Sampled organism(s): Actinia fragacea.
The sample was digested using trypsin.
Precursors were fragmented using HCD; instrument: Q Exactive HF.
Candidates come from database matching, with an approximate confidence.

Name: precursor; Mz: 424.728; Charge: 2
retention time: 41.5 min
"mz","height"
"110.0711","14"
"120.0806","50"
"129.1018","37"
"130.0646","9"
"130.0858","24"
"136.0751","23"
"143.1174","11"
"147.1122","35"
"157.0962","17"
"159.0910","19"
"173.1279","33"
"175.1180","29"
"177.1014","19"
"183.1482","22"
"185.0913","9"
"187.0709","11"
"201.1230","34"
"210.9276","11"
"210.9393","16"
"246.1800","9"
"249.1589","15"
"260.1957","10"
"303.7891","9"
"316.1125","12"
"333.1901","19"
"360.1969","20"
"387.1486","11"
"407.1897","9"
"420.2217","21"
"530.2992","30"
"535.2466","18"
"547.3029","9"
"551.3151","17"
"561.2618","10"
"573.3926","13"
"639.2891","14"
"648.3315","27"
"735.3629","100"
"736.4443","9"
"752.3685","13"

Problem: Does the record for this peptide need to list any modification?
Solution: No.

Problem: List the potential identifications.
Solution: {"ISLDSWK": 0.99}

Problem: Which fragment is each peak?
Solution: y1-H2O at 129.1018; y1-NH3 at 130.0858; y1 at 147.1122; W immonium at 159.0910; a2 at 173.1279; b2 at 201.1230; y2 at 333.1901; y3 at 420.2217; y4 at 535.2466; y5 at 648.3315; y6 at 735.3629

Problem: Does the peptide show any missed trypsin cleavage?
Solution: No site was missed.

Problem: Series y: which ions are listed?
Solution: y1, y2, y3, y4, y5 and y6.

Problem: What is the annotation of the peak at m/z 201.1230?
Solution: mz=201.1230; ion=b2; description=the first 2 residues (IS), charge 1+

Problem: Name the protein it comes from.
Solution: Xaa-Pro aminopeptidase 1-like isoform X1 (LOC116296816, A0A6P8I7U4, Actinia tenebrosa), residues 126 to 132.